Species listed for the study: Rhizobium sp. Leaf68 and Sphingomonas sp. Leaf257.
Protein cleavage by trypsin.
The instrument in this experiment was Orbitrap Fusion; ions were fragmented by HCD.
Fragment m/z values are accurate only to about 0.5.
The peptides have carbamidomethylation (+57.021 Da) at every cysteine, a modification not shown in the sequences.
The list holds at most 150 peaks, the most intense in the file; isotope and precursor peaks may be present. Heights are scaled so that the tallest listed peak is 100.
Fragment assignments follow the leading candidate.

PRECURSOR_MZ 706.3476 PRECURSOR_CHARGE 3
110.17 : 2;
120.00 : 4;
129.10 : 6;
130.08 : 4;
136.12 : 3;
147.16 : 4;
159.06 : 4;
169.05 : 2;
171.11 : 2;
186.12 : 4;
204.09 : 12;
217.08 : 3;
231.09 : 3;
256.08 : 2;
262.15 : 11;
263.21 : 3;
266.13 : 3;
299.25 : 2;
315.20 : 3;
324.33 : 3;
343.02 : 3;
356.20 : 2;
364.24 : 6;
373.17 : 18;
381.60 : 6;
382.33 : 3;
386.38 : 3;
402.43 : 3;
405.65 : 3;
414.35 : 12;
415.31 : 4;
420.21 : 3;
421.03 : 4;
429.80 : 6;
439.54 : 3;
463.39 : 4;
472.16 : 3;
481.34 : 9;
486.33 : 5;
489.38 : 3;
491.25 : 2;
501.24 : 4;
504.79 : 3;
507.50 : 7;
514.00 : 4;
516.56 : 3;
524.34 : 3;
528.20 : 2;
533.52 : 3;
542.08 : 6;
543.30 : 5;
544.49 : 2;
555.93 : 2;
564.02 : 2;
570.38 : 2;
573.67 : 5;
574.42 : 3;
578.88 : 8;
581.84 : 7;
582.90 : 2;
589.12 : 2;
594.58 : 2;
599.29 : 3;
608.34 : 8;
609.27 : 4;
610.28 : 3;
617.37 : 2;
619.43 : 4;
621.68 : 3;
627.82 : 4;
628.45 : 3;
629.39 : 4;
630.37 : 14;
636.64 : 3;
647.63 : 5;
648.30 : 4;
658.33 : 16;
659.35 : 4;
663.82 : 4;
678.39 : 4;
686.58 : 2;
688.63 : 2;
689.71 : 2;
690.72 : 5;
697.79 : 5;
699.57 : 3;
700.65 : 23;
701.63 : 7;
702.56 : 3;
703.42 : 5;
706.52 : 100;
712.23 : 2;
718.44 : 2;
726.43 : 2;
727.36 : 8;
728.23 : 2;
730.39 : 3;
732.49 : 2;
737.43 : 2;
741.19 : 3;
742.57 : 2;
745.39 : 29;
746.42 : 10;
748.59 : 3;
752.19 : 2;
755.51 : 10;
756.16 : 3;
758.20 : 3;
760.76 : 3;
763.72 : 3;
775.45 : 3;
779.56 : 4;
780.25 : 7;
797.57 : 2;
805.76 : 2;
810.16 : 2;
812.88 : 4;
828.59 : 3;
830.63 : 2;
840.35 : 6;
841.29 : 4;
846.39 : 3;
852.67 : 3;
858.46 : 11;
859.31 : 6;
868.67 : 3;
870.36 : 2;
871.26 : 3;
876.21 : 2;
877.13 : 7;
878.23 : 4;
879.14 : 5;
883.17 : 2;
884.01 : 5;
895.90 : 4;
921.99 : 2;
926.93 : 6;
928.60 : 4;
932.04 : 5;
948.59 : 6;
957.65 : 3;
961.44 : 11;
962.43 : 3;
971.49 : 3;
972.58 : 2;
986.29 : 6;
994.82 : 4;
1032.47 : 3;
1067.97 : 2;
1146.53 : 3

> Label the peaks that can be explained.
[(110.17, "immonium H"), (147.16, "y1"), (204.09, "y2"), (373.17, "b7²⁺ or y7²⁺"), (414.35, "b4"), (415.31, "b4 isotope"), (420.21, "y4"), (481.34, "b9²⁺"), (578.88, "y11²⁺"), (608.34, "y6"), (609.27, "y6 isotope"), (630.37, "b12²⁺"), (658.33, "b6"), (659.35, "b6 isotope"), (700.65, "precursor-H2O³⁺"), (730.39, "y14²⁺"), (745.39, "y7 or b7"), (755.51, "b14²⁺"), (846.39, "b8"), (852.67, "y16²⁺"), (858.46, "y8"), (859.31, "y8 isotope"), (957.65, "b18²⁺"), (961.44, "b9"), (962.43, "b9 isotope"), (971.49, "y9"), (972.58, "y9 isotope"), (1032.47, "b10"), (1146.53, "b11")]

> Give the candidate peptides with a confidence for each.
RGEAPFSTDANLLHTSSEGK - high